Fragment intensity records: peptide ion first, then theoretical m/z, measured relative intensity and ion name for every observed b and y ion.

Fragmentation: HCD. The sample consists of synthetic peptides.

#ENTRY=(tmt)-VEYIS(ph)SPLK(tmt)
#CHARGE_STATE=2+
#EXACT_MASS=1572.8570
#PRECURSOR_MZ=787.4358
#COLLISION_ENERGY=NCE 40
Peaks
376.276  1.000 (y1) | 458.281  0.830 (b2) | 329.239  0.550 (b1) | 621.345  0.490 (b3) |
586.413  0.470 (y3) | 673.445  0.220 (y4) | 489.360  0.140 (y2) | 734.429  0.130 (b4)

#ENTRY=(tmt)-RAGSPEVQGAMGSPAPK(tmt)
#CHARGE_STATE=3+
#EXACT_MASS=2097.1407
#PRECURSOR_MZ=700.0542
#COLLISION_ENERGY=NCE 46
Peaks
473.328  1.000 (y2) | 414.232  0.480 (b6^2+) | 827.457  0.360 (b6) | 376.276  0.310 (y1) |
556.307  0.240 (b9^2+) | 527.796  0.200 (b8^2+) | 544.366  0.120 (y3) | 463.766  0.110 (b7^2+) |
641.418  0.110 (y4) | 237.168  0.100 (y2^2+) | 386.271  0.070 (b1) | 926.526  0.070 (b7) |
301.185  0.040 (b4^2+) | 591.825  0.040 (b10^2+) | 785.472  0.040 (y6) | 1111.606  0.040 (b9) |
601.362  0.030 (b4) | 728.450  0.030 (y5) | 349.711  0.020 (b5^2+) | 698.415  0.020 (b5) |
1054.584  0.020 (b8) | 1182.643  0.020 (b10) | 916.512  0.010 (y7)

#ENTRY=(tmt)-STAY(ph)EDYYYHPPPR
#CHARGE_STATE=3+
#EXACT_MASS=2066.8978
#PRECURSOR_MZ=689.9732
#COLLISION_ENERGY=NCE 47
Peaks
466.277  1.000 (y4) | 175.119  0.810 (y1) | 369.224  0.530 (y3) | 489.287  0.490 (b3) |
976.386  0.470 (b6) | 272.172  0.280 (y2) | 317.202  0.270 (b1) | 418.250  0.260 (b2) |
732.317  0.140 (b4) | 603.336  0.130 (y5) | 861.359  0.120 (b5) | 1139.450  0.080 (b7) |
233.642  0.060 (y4^2+)

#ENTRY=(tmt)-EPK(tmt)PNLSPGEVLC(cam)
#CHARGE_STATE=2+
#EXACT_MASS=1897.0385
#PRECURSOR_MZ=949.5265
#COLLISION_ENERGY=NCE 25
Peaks
860.506  1.000 (b12^2+) | 803.964  0.660 (b11^2+) | 754.430  0.280 (b10^2+) | 674.318  0.260 (y6) |
1224.735  0.250 (b7) | 359.213  0.120 (b1) | 612.871  0.120 (b7^2+) | 813.523  0.090 (b3) |
1085.530  0.080 (y10) | 1137.703  0.080 (b6) | 1539.840  0.080 (y12) | 761.350  0.070 (y7) |
292.133  0.060 (y2) | 770.424  0.050 (y12^2+) | 179.048  0.040 (y1) | 569.355  0.030 (b6^2+) |
391.201  0.020 (y3) | 689.908  0.020 (b9^2+) | 1024.619  0.020 (b5) | 1507.852  0.020 (b10) |
661.398  0.010 (b8^2+) | 874.434  0.010 (y8)

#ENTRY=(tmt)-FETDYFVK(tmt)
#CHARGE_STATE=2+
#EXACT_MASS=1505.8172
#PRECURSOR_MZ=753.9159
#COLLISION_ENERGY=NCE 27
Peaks
376.276  1.000 (y1) | 722.356  0.810 (b4) | 785.476  0.550 (y4) | 506.281  0.470 (b2) |
377.239  0.420 (b1) | 475.344  0.350 (y2) | 622.413  0.230 (y3) | 1131.556  0.160 (b7) |
607.329  0.140 (b3) | 1001.551  0.140 (y6) | 1032.488  0.120 (b6) | 885.419  0.110 (b5) |
1130.593  0.100 (y7) | 900.503  0.070 (y5)

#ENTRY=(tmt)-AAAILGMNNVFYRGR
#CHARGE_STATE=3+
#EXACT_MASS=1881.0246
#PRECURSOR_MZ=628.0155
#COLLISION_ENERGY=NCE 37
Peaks
556.366  1.000 (b4) | 443.282  0.667 (b3) | 726.471  0.667 (b6) | 669.450  0.333 (b5) |
175.119  0.222 (y1) | 232.140  0.222 (y2) | 301.207  0.222 (b1) | 372.244  0.222 (b2) |
698.373  0.222 (y5) | 791.420  0.222 (y14^2+) | 854.464  0.222 (b14^2+) | 663.840  0.111 (y11^2+) |
857.512  0.111 (b7)

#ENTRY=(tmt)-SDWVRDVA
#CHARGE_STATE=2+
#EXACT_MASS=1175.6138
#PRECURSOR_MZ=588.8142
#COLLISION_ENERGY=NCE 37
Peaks
432.229  1.000 (b2) | 745.399  0.990 (y6) | 618.308  0.820 (b3) | 494.756  0.810 (b6^2+) |
717.377  0.440 (b4) | 437.243  0.180 (b5^2+) | 860.426  0.140 (y7) | 317.202  0.120 (b1) |
460.251  0.120 (y4) | 544.290  0.090 (b7^2+) | 559.320  0.070 (y5) | 189.123  0.040 (y2)

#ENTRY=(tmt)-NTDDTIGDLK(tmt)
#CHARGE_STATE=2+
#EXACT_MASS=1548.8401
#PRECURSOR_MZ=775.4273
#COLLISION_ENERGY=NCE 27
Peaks
489.360  1.000 (y2) | 1061.495  0.520 (b8) | 675.315  0.500 (b4) | 560.288  0.400 (b3) |
875.540  0.350 (y6) | 376.276  0.210 (y1) | 990.567  0.200 (y7) | 661.408  0.190 (y4) |
344.213  0.140 (b1) | 889.446  0.120 (b6) | 445.261  0.070 (b2) | 604.387  0.060 (y3) |
1105.594  0.050 (y8) | 1206.641  0.050 (y9) | 946.468  0.030 (b7)

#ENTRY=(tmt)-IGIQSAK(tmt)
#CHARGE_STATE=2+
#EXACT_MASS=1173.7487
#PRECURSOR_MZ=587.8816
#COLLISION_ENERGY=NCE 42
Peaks
376.276  1.000 (y1) | 400.276  0.890 (b2) | 832.509  0.850 (y6) | 343.254  0.770 (b1) |
534.345  0.750 (y3) | 662.403  0.540 (y4) | 513.360  0.510 (b3) | 641.418  0.480 (b4) |
447.313  0.350 (y2) | 728.450  0.260 (b5) | 799.488  0.120 (b6)

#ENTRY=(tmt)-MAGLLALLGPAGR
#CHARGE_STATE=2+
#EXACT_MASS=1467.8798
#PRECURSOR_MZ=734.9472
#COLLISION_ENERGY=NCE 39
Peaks
786.474  1.000 (b6) | 361.211  0.810 (b1) | 602.353  0.670 (b4) | 715.437  0.600 (b5) |
1108.684  0.600 (y12) | 899.559  0.520 (b7) | 489.269  0.470 (b3) | 457.252  0.410 (y5) |
432.248  0.380 (b2) | 1037.647  0.360 (y11) | 175.119  0.330 (y1) | 754.457  0.310 (y8) |
867.541  0.260 (y9) | 570.336  0.230 (y6) | 400.230  0.220 (y4) | 683.420  0.180 (y7) |
1012.643  0.180 (b8) | 1069.664  0.160 (b9) | 980.625  0.100 (y10) | 232.140  0.070 (y2) |
303.178  0.020 (y3) | 1237.754  0.010 (b11)

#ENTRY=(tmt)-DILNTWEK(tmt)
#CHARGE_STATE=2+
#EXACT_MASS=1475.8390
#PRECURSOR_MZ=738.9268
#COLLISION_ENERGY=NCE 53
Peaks
345.197  1.000 (b1) | 458.281  0.160 (b2) | 376.276  0.080 (y1) | 571.365  0.060 (b3) |
685.408  0.040 (b4) | 505.318  0.020 (y2)

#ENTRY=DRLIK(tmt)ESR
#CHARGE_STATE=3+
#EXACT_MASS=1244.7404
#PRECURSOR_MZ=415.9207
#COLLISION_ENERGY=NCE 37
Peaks
175.119  1.000 (y1) | 262.151  0.980 (y2) | 487.813  0.820 (y6^2+) | 431.271  0.380 (y5^2+) |
374.729  0.340 (y4^2+) | 492.806  0.330 (b6^2+) | 272.135  0.230 (b2) | 385.219  0.220 (b3) |
536.322  0.220 (b7^2+) | 428.284  0.170 (b5^2+) | 498.303  0.120 (b4) | 391.194  0.080 (y3)